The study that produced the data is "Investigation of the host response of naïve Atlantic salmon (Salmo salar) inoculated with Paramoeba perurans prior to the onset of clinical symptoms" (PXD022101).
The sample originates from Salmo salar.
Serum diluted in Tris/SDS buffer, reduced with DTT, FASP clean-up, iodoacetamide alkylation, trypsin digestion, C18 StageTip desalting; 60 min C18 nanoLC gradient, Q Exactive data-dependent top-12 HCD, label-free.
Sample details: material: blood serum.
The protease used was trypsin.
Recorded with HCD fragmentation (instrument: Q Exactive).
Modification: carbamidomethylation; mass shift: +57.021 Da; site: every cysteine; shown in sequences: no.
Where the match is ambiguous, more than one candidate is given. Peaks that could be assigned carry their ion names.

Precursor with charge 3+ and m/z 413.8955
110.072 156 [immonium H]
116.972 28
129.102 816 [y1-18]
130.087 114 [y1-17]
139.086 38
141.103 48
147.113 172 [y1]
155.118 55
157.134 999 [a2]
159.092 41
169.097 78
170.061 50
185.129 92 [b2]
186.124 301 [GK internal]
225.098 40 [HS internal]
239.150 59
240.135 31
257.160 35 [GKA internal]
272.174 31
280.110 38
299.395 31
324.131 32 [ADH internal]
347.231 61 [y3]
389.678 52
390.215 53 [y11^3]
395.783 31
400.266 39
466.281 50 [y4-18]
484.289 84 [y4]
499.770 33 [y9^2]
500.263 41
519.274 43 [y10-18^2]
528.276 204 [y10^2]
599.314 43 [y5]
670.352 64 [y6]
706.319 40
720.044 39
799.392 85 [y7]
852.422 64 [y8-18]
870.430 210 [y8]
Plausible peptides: {"AIGKAEADHSLK": "confident"}
Mods: none
Chemical formula: C53H90N16O18
Monoisotopic mass: 1238.6619 Da
Error: +2.2 ppm
Bond coverage: 10 of 11
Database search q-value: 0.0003
Measured neutral mass: 1238.665 Da